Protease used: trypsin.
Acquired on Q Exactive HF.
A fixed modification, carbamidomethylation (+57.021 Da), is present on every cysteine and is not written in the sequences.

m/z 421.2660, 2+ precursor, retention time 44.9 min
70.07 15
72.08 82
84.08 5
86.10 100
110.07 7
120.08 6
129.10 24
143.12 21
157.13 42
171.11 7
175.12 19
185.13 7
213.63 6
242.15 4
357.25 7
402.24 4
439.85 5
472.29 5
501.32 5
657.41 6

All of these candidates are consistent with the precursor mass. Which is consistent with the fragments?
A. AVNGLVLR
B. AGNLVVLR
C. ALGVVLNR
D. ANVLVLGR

ALGVVLNR, option C.

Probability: 98%
What each peak is: y1 at 175.12, y3 at 402.24, y4 at 501.32, y6 at 657.41, b2 at 185.13, b3 at 242.15, a2 at 157.13, int(LG-CO) at 143.12, int(LG) at 171.11, immonium V at 72.08, immonium L/I at 86.10